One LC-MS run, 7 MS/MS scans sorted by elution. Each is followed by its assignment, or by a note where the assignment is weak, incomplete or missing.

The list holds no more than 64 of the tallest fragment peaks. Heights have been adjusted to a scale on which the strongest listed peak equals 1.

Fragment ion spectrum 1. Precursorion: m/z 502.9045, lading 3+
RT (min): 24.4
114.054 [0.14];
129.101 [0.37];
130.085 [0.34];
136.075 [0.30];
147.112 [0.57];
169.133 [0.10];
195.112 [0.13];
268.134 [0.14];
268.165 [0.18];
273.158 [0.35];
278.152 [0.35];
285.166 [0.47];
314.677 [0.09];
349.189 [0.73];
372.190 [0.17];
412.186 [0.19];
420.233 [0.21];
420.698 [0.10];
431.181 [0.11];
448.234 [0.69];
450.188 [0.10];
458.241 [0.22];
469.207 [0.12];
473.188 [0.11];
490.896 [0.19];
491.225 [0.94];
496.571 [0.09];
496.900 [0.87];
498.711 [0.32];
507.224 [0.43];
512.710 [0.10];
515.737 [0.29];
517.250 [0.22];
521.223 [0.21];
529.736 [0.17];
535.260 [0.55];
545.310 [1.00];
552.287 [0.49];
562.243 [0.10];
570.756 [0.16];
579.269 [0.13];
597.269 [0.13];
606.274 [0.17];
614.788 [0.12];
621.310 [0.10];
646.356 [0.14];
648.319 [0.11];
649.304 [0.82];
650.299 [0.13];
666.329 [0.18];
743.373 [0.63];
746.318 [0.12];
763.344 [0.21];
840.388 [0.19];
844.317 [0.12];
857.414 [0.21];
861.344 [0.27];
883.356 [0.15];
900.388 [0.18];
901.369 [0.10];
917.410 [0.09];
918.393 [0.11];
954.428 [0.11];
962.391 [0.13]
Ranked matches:
- RQYSNN[Ammonia-loss]DTPVAMK	medium, 70%
- other	very low, 30%
Interpreted peaks:
| m/z | ion |
|---|---|
| 129.101 | y_1-H2O |
| 130.085 | y_1-NH3 |
| 136.075 | imm. Y |
| 147.112 | y_1 |
| 268.134 | b_4²⁺ |
| 268.165 | int(PVA) |
| 273.158 | y_5²⁺ |
| 278.152 | y_2 |
| 285.166 | b_2 |
| 314.677 | y_6-H2O²⁺ |
| 349.189 | y_3 |
| 372.190 | y_7-H2O²⁺ |
| 420.233 | a_3 |
| 420.698 | y_8-H2O²⁺ |
| 431.181 | b_7²⁺ |
| 473.188 | b_8-NH3²⁺ |
| 496.900 | parent-H2O³⁺ |
| 517.250 | b_4-H2O |
| 521.223 | b_9-H2O²⁺ |
| 535.260 | b_4 |
| 545.310 | y_5 |
| 570.756 | b_10-H2O²⁺ |
| 606.274 | b_11-H2O²⁺ |
| 621.310 | a_5 |
| 646.356 | y_6 |
| 649.304 | b_5 |
| 743.373 | y_7-H2O |
| 746.318 | b_6 |
| 840.388 | y_8-H2O |
| 844.317 | b_7-NH3 |
| 861.344 | b_7 |
| 954.428 | y_9-H2O |
| 962.391 | b_8 |

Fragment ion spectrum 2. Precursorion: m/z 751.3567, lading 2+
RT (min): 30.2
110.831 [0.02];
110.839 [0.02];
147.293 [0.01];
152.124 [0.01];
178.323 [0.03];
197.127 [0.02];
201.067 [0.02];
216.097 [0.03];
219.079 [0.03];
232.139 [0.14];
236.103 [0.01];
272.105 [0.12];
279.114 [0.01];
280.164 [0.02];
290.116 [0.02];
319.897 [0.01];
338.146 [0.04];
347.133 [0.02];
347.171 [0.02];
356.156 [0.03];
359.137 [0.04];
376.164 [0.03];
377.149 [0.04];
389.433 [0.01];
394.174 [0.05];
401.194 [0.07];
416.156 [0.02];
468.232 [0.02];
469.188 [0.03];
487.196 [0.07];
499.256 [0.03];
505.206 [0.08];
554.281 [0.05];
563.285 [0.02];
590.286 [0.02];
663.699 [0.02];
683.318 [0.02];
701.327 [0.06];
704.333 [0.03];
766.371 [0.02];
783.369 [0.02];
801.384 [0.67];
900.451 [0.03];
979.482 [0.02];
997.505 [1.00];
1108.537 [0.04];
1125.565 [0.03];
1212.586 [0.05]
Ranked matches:
- ASMSQPVPGTQAN[Deamidated]GR	high, 98%
Interpreted peaks:
| m/z | ion |
|---|---|
| 197.127 | int(PV) |
| 201.067 | int(SM-H2O) |
| 216.097 | int(SQ) |
| 219.079 | int(SM) |
| 232.139 | y_2 |
| 272.105 | b_3-H2O |
| 290.116 | b_3 |
| 359.137 | b_4-H2O |
| 377.149 | b_4 |
| 401.194 | y_8²⁺ |
| 487.196 | b_5-H2O |
| 499.256 | y_10²⁺ |
| 505.206 | b_5 |
| 554.281 | y_11-H2O²⁺ |
| 563.285 | y_11²⁺ |
| 683.318 | b_7-H2O |
| 701.327 | b_7 |
| 704.333 | y_7 |
| 783.369 | y_8-H2O |
| 801.384 | y_8 |
| 900.451 | y_9 |
| 997.505 | y_10 |
| 1108.537 | y_11-NH3 |
| 1125.565 | y_11 |
| 1212.586 | y_12 |

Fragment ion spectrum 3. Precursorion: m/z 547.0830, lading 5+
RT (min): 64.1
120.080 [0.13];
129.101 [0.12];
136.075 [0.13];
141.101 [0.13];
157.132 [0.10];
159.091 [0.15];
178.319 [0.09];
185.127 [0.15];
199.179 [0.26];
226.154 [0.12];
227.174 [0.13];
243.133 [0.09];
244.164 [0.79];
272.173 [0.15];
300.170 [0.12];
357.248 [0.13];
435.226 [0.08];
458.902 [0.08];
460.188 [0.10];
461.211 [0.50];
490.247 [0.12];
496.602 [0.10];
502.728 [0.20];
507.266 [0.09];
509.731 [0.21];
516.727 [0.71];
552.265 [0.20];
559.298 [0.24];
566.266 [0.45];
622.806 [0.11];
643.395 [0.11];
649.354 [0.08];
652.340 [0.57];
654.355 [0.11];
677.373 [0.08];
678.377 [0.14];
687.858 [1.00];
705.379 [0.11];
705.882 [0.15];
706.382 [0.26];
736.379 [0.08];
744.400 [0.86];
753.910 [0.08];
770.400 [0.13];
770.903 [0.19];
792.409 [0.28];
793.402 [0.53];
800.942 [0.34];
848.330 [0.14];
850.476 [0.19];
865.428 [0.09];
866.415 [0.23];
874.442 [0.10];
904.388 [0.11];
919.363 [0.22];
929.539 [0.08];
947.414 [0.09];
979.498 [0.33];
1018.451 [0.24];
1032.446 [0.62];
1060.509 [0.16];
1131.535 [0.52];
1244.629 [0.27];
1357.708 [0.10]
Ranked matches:
- IAENHGAD[Dehydrated]GGQVLIAWGMHGGHAIIPK	very low, 25%
- IAE[Dehydrated]NHGADGGQVLIAWGMHGGHAIIPK	very low, 15%
- other	low, 60%
Positional isomers that this scan does not fully resolve.
Interpreted peaks (top candidate):
| m/z | ion |
|---|---|
| 129.101 | y_1-H2O |
| 157.132 | a_2 |
| 159.091 | imm. W |
| 185.127 | b_2 |
| 199.179 | int(LI-CO) |
| 226.154 | y_2-H2O |
| 227.174 | int(LI) |
| 244.164 | y_2 |
| 357.248 | y_3 |
| 435.226 | y_12³⁺ |
| 458.902 | y_13³⁺ |
| 496.602 | y_14³⁺ |
| 516.727 | b_11²⁺ |
| 559.298 | y_11²⁺ |
| 566.266 | b_12²⁺ |
| 622.806 | b_13²⁺ |
| 652.340 | y_12²⁺ |
| 687.858 | y_13²⁺ |
| 744.400 | y_14²⁺ |
| 800.942 | y_15²⁺ |
| 850.476 | y_16²⁺ |
| 904.388 | b_10 |
| 929.539 | y_9 |
| 1032.446 | b_11 |
| 1131.535 | b_12 |
| 1244.629 | b_25²⁺ |
| 1357.708 | b_14 |

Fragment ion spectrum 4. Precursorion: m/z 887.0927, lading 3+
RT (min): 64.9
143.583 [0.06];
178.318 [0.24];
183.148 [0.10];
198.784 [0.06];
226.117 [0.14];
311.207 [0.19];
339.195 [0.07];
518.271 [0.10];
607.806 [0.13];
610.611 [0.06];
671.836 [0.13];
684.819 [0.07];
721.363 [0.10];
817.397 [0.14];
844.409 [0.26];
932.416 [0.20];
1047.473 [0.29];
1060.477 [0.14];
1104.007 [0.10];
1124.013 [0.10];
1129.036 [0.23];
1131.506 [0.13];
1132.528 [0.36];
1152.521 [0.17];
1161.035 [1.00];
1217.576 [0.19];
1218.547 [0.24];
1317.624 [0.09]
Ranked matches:
- AGPLGGLFRPDNM[Oxidation]VSAQN[Deamidated]GAGNNWAK	medium, 80%
- other	very low, 20%
Interpreted peaks:
| m/z | ion |
|---|---|
| 226.117 | b_3 |
| 518.271 | y_4 |
| 671.836 | b_13²⁺ |
| 721.363 | b_14²⁺ |
| 817.397 | y_8 |
| 844.409 | y_24³⁺ |
| 932.416 | y_9 |
| 1047.473 | y_19²⁺ |
| 1060.477 | y_10 |
| 1104.007 | y_20²⁺ |
| 1124.013 | y_21-NH3²⁺ |
| 1129.036 | y_22-CH4SO²⁺ |
| 1131.506 | y_11 |
| 1132.528 | y_21²⁺ |
| 1152.521 | y_22-NH3²⁺ |
| 1161.035 | y_22²⁺ |
| 1217.576 | y_23²⁺ |
| 1218.547 | y_12 |
| 1317.624 | y_13 |

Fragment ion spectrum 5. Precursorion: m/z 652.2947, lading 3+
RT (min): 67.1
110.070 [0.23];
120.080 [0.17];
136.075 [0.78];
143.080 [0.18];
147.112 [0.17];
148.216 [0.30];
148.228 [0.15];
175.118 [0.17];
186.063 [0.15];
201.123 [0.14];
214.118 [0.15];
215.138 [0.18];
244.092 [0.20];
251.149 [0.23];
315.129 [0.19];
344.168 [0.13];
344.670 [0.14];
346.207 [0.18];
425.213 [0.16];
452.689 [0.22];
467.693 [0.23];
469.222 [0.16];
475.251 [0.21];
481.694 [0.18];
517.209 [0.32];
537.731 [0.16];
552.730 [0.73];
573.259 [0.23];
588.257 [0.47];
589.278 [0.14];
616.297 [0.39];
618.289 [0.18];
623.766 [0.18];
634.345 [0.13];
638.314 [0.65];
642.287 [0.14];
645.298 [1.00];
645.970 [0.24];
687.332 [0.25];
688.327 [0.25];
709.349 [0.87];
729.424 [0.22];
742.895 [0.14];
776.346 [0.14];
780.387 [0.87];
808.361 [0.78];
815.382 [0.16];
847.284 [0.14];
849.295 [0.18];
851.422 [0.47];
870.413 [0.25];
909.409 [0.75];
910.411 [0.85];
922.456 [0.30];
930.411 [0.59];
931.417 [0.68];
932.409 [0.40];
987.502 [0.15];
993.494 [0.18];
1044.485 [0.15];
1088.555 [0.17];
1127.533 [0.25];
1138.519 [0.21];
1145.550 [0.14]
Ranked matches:
- SELSHELIAAAAAYEAQK plus an iron(III) ion in place of three protons (+52.911 Da), site not determined	fairly high, 90%
Interpreted peaks:
| m/z | ion |
|---|---|
| 110.070 | imm. H |
| 136.075 | imm. Y |
| 147.112 | y_1 |
| 214.118 | int(AAA) |
| 346.207 | y_3 |
| 475.251 | y_4 |
| 481.694 | b_8²⁺ |
| 517.209 | b_9²⁺ |
| 552.730 | b_10²⁺ |
| 623.766 | b_12²⁺ |
| 638.314 | y_5 |
| 709.349 | y_6 |
| 780.387 | y_7 |
| 849.295 | b_7 |
| 851.422 | y_8 |
| 922.456 | y_9 |
| 993.494 | y_10 |
| 1088.555 | y_11-H2O |

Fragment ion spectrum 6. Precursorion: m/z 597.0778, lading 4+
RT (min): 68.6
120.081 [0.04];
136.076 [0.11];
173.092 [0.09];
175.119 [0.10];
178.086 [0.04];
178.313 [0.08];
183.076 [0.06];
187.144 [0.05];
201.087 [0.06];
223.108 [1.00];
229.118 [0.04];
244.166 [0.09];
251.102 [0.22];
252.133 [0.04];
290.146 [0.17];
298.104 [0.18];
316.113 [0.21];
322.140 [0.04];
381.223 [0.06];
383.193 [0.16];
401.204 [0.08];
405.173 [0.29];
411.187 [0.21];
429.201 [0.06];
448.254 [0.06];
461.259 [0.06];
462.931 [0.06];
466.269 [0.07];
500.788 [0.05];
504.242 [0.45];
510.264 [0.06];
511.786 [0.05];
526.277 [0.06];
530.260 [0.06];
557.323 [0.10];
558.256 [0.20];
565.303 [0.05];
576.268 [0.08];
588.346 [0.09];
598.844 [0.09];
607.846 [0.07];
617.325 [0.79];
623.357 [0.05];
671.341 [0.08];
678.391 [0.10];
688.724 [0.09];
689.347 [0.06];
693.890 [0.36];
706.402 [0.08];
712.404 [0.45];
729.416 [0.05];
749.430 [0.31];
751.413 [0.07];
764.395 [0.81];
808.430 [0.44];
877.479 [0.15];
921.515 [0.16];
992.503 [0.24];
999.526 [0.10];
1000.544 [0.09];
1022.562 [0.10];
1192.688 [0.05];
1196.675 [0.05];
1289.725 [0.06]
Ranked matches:
- SYAATAHLLAPPGLTIGQIEHPK	high, 99%
Interpreted peaks:
| m/z | ion |
|---|---|
| 136.076 | imm. Y |
| 223.108 | a_2 |
| 244.166 | y_2 |
| 251.102 | b_2 |
| 252.133 | int(PPG) |
| 322.140 | b_3 |
| 381.223 | y_3 |
| 461.259 | y_8²⁺ |
| 462.931 | y_13³⁺ |
| 466.269 | int(PPGLT) |
| 510.264 | y_4 |
| 511.786 | y_9²⁺ |
| 623.357 | y_5 |
| 688.724 | y_20³⁺ |
| 693.890 | y_13²⁺ |
| 712.404 | y_21³⁺ |
| 729.416 | y_14²⁺ |
| 751.413 | y_6 |
| 808.430 | y_7 |
| 921.515 | y_8 |
| 999.526 | b_10 |
| 1022.562 | y_9 |
| 1289.725 | y_12 |

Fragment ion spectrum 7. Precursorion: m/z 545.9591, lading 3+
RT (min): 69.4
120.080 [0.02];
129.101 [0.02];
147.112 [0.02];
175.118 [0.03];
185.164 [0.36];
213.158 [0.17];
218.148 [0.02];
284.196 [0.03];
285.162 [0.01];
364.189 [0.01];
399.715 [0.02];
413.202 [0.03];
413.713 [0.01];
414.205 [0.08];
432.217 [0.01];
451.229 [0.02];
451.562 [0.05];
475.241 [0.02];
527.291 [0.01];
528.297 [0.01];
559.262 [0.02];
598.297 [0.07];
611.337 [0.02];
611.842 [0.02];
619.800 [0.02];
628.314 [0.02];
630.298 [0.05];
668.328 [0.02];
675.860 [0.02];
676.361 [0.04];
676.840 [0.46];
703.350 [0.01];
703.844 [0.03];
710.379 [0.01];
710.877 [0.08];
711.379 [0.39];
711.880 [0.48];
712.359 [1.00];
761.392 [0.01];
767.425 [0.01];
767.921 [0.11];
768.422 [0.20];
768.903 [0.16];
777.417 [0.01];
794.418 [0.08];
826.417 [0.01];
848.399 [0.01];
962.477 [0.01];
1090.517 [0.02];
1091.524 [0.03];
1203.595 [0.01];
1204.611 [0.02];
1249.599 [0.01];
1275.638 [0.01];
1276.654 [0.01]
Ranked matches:
- VIAPW[Trp->Kynurenin]RDPVFFER	fairly high, 85%
- other	very low, 15%
Interpreted peaks:
| m/z | ion |
|---|---|
| 120.080 | imm. F |
| 175.118 | y_1 |
| 185.164 | a_2 |
| 213.158 | b_2 |
| 284.196 | b_3 |
| 451.229 | y_3 |
| 451.562 | y_10³⁺ |
| 475.241 | y_11³⁺ |
| 559.262 | int(PW[Trp->Kynurenin]RD) |
| 598.297 | y_4 |
| 619.800 | y_9-NH3²⁺ |
| 628.314 | y_9²⁺ |
| 668.328 | y_10-NH3²⁺ |
| 676.840 | y_10²⁺ |
| 703.350 | y_11-H2O²⁺ |
| 703.844 | y_11-NH3²⁺ |
| 712.359 | y_11²⁺ |
| 768.903 | y_12²⁺ |
| 794.418 | y_6 |

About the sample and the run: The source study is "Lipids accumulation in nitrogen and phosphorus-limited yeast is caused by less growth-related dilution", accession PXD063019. Species listed for the study: Yarrowia lipolytica and Rhodotorula toruloides. The sample: strain: IFO0880; material: cells; method: label-free data-dependent acquisition, Orbitrap Fusion Lumos. Proteolysis was carried out with trypsin. Fragmentation was done with HCD.